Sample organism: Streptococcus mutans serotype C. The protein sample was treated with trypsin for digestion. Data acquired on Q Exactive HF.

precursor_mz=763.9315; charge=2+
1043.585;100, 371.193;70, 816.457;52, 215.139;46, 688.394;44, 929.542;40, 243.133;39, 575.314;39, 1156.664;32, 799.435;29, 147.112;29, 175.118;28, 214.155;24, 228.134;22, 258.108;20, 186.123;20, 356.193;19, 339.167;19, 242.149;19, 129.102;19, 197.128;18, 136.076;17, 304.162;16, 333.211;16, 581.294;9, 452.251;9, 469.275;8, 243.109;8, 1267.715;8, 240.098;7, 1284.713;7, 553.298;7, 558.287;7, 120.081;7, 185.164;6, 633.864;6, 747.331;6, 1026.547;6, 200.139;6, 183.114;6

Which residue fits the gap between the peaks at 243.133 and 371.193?
Taking the difference yields 128.060, in agreement with glutamine (Q), residue mass 128.059.

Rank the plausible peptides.
LEQINLQLNQSVK (firm)

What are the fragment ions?
129.10: y1-H2O+; 147.11: y1+; 200.14: internal-IN-CO; 214.16: internal-QI-CO; 215.14: a2+; 228.13: internal-IN; 240.10: internal-EQ-H2O; 242.15: internal-QI; 243.11: internal-NQ; 243.13: b2+; 258.11: internal-EQ; 333.21: y3+; 356.19: internal-QIN; 371.19: b3+; 469.28: internal-QINL; 558.29: y5-NH3+; 575.31: y5+; 581.29: b5-NH3+; 633.86: y11-H2O++; 688.39: y6+; 799.44: y7-NH3+; 816.46: y7+; 929.54: y8+; 1026.55: y9-NH3+; 1043.59: y9+; 1156.66: y10+; 1267.72: y11-NH3+; 1284.71: y11+

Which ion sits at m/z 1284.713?
m/z 1284.713: y11+, the last 11 residues (QINLQLNQSVK), charge 1+.

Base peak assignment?
The ion y9+ accounts for m/z 1043.585: the last 9 residues (NLQLNQSVK), charge 1+.